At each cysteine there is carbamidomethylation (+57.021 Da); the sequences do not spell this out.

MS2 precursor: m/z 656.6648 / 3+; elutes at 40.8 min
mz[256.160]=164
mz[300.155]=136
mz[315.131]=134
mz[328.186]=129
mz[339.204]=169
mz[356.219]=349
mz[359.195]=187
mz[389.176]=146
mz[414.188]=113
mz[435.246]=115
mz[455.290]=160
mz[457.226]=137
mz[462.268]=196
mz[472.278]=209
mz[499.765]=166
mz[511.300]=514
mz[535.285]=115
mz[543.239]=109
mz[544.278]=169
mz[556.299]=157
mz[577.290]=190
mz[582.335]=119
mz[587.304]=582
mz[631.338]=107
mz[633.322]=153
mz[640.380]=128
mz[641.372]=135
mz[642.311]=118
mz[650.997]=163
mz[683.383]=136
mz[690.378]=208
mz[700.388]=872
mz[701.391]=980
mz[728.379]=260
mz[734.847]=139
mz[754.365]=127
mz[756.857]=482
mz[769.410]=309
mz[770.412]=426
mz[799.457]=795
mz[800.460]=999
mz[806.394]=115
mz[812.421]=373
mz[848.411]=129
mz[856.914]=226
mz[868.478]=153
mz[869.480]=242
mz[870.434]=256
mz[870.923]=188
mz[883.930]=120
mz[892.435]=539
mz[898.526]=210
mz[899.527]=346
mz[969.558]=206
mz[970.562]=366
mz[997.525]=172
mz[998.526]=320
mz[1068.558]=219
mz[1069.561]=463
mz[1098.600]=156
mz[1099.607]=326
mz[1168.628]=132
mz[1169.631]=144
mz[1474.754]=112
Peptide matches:
1. ALATVPGEVMGTLLDVTSR, carrying a calcium ion in place of two protons (+37.947 Da) at an undetermined site (prob. 0.40)
2. other (prob. 0.60)
Observed mass: 1966.973 Da
Peak labels:
892.435 y17^2
756.857 y14^2
856.914 y16^2
690.378 y6
462.268 y4
577.290 y5
339.204 b4-H2O
650.997 precursor-NH3^3
848.411 y16-NH3^2
883.930 y17-NH3^2
806.394 y15^2

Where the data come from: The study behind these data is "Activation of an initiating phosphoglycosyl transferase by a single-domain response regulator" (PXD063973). This one is from Myxococcus xanthus DK 1622. The sample: strain: DK1622 background; material: cells. Proteolysis: trypsin. The mass spectrometer used was Orbitrap Exploris 480, with HCD as the fragmentation method.